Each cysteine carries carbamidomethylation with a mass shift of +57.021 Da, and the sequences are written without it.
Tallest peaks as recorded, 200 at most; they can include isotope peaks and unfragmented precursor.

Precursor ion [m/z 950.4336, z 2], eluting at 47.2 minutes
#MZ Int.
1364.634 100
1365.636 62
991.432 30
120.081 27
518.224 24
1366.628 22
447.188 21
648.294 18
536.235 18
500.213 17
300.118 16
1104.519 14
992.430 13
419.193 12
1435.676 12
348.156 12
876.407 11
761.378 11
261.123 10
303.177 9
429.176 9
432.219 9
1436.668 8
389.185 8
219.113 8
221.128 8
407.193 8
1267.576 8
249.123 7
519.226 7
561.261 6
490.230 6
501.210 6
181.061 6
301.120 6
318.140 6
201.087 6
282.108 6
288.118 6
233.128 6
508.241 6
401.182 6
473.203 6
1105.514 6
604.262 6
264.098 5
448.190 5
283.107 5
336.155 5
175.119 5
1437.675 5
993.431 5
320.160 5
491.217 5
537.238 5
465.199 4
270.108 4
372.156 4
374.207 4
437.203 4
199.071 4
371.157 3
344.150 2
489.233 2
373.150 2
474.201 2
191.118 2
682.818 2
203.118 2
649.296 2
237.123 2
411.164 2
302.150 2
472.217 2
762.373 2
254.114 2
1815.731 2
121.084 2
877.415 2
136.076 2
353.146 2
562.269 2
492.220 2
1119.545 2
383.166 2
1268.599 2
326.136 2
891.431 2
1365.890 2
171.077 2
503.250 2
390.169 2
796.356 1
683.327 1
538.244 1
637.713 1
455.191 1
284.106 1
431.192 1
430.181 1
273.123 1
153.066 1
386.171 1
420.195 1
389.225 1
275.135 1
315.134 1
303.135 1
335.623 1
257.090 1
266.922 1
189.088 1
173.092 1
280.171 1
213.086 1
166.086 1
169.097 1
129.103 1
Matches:
1. ESTFAPYIDDLSEEQR (99%)
PTMs: none
Calculated monoisotopic mass: 1898.8534 Da
Precursor mass error: -0.4 ppm
Intensity explained: 75%
Organism: Homo sapiens
Labelled peaks: immonium F = 120.081 | immonium F M+1 = 121.084 | immonium Y = 136.076 | internal AP = 169.097 | y1 = 175.119 | a2 = 189.088 | internal FA-CO = 191.118 | b2-H2O = 199.071 | internal FA = 219.113 | internal TF-CO = 221.128 | internal PY-CO = 233.128 | internal TF = 249.123 | internal PY = 261.123 | b3-H2O = 300.118 | b3-H2O M+1 = 301.120 | internal TFA-H2O = 302.150 | y2 = 303.177 | internal TFA = 320.160 | internal STF = 336.155 | internal PYI = 374.207 | internal STFA = 407.193 | y3 = 432.219 | a4 = 437.203 | b4-H2O = 447.188 | b4-H2O M+1 = 448.190 | b4 = 465.199 | internal PYID = 489.233 | a5 = 508.241 | b5-H2O = 518.224 | b5-H2O M+1 = 519.226 | b5 = 536.235 | b5 M+1 = 537.238 | b5 M+2 = 538.244 | y4 = 561.261 | y4 M+1 = 562.269 | internal PYIDD = 604.262 | y5 = 648.294 | y5 M+1 = 649.296 | y11++ = 682.818 | y6 = 761.378 | b7 = 796.356 | y7 = 876.407 | y7 M+1 = 877.415 | b8-H2O = 891.431 | y8 = 991.432 | y8 M+1 = 992.430 | y8 M+2 = 993.431 | y9 = 1104.519 | y9 M+1 = 1105.514 | y10 = 1267.576 | y11 = 1364.634 | y11 M+1 = 1365.636 | y11 M+2 = 1366.628 | y12 = 1435.676 | y12 M+1 = 1436.668 | y12 M+2 = 1437.675

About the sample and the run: Biological source: Homo sapiens. Fragmentation = HCD.